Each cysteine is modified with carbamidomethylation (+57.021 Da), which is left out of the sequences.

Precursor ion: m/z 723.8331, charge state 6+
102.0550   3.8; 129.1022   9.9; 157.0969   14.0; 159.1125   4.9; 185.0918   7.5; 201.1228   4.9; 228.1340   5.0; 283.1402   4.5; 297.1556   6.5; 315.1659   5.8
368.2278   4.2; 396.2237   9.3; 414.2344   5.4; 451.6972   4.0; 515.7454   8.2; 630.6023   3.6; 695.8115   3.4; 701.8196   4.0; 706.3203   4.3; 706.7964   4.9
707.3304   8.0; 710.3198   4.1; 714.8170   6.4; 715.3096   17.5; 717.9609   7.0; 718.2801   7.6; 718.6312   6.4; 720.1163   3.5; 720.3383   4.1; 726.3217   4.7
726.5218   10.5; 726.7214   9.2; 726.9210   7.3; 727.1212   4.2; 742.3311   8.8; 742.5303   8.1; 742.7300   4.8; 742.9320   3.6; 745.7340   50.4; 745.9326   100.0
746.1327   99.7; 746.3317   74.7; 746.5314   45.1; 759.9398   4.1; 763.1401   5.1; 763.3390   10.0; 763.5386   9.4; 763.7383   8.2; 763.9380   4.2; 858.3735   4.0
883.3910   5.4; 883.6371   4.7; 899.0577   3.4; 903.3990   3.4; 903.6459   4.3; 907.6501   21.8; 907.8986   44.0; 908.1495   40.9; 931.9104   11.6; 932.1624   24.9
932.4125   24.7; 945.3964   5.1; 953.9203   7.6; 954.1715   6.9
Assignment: GGLSVISPPTEEQQQRPEEEEKPDCDEKDKHCQSQSR - tentative
Observed mass: 4336.955 Da
Matched peaks: [(451.6972, "y(7)++"), (515.7454, "y(8)++"), (945.3964, "y(15)++"), (630.6023, "y(15)+++"), (228.1340, "b(3)"), (315.1659, "b(4)"), (414.2344, "b(5)"), (297.1556, "b(4)-H2O"), (396.2237, "b(5)-H2O"), (102.0550, "imm E")]

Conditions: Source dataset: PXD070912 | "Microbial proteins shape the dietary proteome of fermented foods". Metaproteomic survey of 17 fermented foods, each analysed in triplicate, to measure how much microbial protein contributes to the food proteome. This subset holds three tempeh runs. Recorded for this sample: material: tempeh; extract: SDS lysate, S-Trap tryptic peptides. Cleaved with trypsin. Acquired on Orbitrap Exploris 480 with HCD.